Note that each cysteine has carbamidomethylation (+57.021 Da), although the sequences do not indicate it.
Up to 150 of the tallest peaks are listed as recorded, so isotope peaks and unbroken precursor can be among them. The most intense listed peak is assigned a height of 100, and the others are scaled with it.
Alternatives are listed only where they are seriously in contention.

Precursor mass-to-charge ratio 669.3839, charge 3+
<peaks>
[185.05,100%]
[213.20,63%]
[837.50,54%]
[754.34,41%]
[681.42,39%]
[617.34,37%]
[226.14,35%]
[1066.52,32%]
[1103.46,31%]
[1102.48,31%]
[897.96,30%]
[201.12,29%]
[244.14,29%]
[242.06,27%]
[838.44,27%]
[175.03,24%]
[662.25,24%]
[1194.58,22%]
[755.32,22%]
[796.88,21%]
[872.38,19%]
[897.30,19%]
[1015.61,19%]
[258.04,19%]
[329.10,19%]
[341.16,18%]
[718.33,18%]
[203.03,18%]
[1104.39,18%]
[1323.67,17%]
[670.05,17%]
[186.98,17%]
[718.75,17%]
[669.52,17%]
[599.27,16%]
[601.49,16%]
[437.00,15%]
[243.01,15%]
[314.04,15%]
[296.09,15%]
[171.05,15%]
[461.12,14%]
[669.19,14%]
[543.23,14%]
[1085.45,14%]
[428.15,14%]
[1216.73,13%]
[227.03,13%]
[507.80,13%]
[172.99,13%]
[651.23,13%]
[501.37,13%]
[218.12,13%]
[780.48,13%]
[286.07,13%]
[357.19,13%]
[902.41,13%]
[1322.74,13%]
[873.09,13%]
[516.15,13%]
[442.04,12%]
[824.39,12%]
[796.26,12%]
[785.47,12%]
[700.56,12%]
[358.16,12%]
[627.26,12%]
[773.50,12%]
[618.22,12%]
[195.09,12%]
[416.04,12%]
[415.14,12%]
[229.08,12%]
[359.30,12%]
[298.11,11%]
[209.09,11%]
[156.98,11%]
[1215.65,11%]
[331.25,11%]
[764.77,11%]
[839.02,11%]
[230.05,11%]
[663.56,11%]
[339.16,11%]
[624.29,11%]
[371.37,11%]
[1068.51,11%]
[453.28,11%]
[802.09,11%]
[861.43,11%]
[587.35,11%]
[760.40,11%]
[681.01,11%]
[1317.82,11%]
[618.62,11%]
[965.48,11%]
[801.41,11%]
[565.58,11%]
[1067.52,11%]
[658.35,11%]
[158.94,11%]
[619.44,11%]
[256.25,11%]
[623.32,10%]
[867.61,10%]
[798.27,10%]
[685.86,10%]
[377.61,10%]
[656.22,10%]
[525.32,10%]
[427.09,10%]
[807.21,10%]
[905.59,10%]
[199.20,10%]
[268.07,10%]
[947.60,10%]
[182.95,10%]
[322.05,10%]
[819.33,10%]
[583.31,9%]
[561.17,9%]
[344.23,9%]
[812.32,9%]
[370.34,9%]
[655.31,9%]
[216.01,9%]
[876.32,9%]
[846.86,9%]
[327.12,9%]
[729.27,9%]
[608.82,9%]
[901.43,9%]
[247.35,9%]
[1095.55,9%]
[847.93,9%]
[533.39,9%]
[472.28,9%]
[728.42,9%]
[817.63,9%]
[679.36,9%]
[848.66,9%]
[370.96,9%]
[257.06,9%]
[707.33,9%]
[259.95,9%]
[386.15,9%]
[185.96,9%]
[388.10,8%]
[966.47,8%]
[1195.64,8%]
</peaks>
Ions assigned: 185.05 a2; 213.20 b2; 837.50 y9; 681.42 y7; 1066.52 y11; 897.96 y18++; 838.44 y9 13C; 175.03 y1; 1194.58 y12; 780.48 y8; 1322.74 y13; 415.14 b4; 624.29 y6; 965.48 y10; 1067.52 y11 13C; 322.05 y2; 472.28 b5; 966.47 y10 13C; 1195.64 y12 13C
Top candidate: LVTTGVLKQTKGVGASGSFR, probability 0.99
Modified residues: none | Calculated mass: 2005.1320 Da | Error: -1.1 ppm | Share of listed intensity explained: 22% | Cleavages seen: 13 of 19 | Protein match: Histone H1.0 (H1-0, P07305) | Taxon: Homo sapiens | Observed mass: 2005.130 Da

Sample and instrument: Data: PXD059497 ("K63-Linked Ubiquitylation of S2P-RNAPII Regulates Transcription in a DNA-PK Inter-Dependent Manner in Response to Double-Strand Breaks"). Sample from Homo sapiens. Experimental condition: strain: U2OS; material: cell lysate immunoprecipitate; treatment: neocarzinostatin; time: 2 h; antibody: S2P-RNAPII; extract: immunoprecipitation, on-bead digestion. The digesting enzyme was trypsin. Instrument used: Orbitrap Fusion Lumos. Fragmentation used: HCD. Fragment masses are of low resolution, good to about 0.5 m/z.